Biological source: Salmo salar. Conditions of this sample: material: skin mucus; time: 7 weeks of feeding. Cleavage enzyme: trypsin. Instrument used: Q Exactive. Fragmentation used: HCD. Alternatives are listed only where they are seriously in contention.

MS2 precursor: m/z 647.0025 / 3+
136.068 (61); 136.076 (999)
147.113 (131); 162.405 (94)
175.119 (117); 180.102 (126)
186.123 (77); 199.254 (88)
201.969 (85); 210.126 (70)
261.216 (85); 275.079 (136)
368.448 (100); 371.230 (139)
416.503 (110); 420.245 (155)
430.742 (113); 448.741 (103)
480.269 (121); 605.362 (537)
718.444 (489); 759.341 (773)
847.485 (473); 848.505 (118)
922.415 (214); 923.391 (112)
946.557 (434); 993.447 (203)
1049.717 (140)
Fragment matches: 136.08 Y immonium; 759.34 b6; 605.36 y6; 718.44 y7; 847.49 y8; 946.56 y9; 922.42 b7; 993.45 b8; 420.25 y4; 371.23 b3; 275.08 internal NC[Carbamidomethyl]; 147.11 y1; 186.12 internal GK
Sequences that fit: {"KLENC[Carbamidomethyl]NYAVELGKTTAK": "confident"}
Chemical formula: C83H139N23O28S
Monoisotopic mass: 1937.9881 Da
Precursor error: -1.2 ppm
Share of listed intensity explained: 74%
Backbone bonds with an ion: 9 of 16
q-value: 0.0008
From protein: Plastin-3 (LOC106603334, A0A1S3RKM1)
Residues: 452-468
Taxon: Salmo salar